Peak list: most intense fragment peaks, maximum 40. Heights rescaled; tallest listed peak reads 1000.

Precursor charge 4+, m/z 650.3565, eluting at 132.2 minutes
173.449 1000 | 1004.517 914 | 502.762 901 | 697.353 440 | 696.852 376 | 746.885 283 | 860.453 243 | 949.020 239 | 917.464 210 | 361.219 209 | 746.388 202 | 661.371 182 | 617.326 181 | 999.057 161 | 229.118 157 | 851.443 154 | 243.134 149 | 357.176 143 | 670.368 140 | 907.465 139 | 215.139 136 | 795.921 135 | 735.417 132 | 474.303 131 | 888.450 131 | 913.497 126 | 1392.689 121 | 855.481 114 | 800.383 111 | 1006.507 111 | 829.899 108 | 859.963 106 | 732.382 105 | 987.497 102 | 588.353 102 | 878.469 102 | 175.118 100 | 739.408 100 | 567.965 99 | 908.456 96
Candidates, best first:
1. AALEFAVAASALKHTIPGDFNLVSR [90%]
Mods: none
Chemical formula: C118H188N32O34
Species: Enterocloster citroniae
Stretches of unproven order: A1-V7, A9-I16, G18-D19, V23-S24
Peaks accounted for:
m/z 175.118: y1
m/z 361.219: y3
m/z 474.303: y4
m/z 502.762: y9++
m/z 588.353: y5
m/z 735.417: y6
m/z 907.465: y8
m/z 913.497: y17++
m/z 949.020: y18++
m/z 987.497: y9-NH3
m/z 1004.517: y9

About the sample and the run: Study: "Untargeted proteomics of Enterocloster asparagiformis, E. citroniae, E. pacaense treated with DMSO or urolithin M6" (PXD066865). Study of urolithin metabolism by gut Enterocloster species. Cultures of E. asparagiformis, E. citroniae and E. pacaense were treated with urolithin M6 or DMSO vehicle, and untargeted proteomics was used to find proteins induced by the urolithin, leading to a 10-hydroxy urolithin dehydroxylase operon (uxd). The sample: material: cell lysate; treatment: vehicle (DMSO); time: 4 h. Proteins were digested with trypsin. What were the spectra measured on? Orbitrap Fusion.